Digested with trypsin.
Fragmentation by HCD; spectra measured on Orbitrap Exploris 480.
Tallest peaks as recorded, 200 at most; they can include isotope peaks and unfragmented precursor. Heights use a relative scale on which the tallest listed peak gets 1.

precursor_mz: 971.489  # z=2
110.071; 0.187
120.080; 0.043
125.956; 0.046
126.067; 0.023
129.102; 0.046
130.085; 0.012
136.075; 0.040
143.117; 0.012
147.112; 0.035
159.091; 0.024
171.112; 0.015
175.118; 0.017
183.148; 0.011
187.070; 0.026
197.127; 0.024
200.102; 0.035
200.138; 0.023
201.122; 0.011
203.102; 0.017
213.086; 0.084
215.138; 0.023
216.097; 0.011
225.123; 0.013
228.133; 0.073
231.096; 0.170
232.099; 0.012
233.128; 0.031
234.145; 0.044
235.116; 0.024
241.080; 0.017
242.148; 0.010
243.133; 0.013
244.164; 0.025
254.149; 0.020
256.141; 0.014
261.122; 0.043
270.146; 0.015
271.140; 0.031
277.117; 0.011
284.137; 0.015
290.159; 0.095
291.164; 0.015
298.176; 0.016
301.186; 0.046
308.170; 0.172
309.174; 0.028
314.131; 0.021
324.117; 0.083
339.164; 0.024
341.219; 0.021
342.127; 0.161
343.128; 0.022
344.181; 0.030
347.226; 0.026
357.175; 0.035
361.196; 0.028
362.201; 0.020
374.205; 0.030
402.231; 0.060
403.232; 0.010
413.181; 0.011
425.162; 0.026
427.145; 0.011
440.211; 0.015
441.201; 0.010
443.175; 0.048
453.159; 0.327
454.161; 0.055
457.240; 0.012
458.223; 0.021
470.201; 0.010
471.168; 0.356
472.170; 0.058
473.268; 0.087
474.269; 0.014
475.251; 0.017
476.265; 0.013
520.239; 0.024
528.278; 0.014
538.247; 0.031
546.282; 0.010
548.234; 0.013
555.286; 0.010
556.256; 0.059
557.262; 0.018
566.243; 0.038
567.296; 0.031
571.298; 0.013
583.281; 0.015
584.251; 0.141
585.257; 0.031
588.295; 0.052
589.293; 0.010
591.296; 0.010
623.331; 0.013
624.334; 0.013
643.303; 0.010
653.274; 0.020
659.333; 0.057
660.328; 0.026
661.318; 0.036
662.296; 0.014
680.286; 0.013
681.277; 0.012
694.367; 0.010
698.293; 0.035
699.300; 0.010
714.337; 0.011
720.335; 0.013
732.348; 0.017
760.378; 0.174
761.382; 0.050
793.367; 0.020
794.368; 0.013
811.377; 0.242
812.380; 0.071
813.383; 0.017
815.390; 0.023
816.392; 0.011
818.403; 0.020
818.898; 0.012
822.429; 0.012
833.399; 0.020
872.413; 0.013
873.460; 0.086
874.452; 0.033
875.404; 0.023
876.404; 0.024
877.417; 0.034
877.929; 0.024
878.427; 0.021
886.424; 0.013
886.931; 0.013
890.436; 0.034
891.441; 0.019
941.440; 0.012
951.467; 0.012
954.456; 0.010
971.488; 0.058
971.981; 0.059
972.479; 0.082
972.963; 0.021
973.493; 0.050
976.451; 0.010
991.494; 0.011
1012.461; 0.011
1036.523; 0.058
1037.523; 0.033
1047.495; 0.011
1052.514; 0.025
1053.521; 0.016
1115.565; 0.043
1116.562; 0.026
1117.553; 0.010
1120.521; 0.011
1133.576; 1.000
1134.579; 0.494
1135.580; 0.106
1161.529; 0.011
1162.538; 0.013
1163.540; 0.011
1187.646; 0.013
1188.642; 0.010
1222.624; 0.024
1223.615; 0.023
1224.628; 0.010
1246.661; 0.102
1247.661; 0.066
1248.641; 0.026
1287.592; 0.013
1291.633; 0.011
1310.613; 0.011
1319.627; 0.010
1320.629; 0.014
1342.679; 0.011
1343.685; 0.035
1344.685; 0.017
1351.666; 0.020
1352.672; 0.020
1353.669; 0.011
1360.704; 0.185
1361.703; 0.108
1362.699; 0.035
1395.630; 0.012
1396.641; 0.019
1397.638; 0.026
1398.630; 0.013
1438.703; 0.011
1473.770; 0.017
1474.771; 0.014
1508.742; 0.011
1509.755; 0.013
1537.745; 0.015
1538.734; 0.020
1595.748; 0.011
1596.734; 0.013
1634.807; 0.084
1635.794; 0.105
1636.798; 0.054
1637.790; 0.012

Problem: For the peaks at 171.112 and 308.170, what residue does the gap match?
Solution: The spacing comes out at 137.058. That corresponds to histidine (H), residue mass 137.059.

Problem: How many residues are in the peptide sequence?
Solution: Length: 17 residues.

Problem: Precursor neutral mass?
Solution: M = (m/z − 1.00728) × 2 = 1940.963 Da.

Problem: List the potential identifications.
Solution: GLHPWEGITEQAFELSK [very strong, 99%]

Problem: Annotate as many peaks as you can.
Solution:
- 110.071: immonium H
- 120.080: immonium F
- 129.102: y1-H2O+
- 130.085: y1-NH3+
- 143.117: a2+
- 147.112: y1+
- 159.091: immonium W
- 171.112: b2+
- 234.145: y2+
- 290.159: b3-H2O+
- 291.164: b3-H2O+ M+1
- 308.170: b3+
- 309.174: b3+ M+1
- 347.226: y3+
- 476.265: y4+
- 591.296: b5+
- 623.331: y5+
- 694.367: y6+
- 720.335: b6+
- 760.378: y13-H2O++
- 822.429: y7+
- 877.417: y15-H2O++
- 886.424: y15++
- 886.931: y15++ M+1
- 951.467: y8+
- 971.488: precursor++
- 991.494: b9+
- 1052.514: y9+
- 1053.521: y9+ M+1
- 1222.624: y11+
- 1291.633: a12+
- 1319.627: b12+
- 1320.629: b12+ M+1
- 1351.666: y12+
- 1352.672: y12+ M+1
- 1353.669: y12+ M+2
- 1537.745: y13+
- 1595.748: b14+
- 1634.807: y14+

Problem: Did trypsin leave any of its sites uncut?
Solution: None present.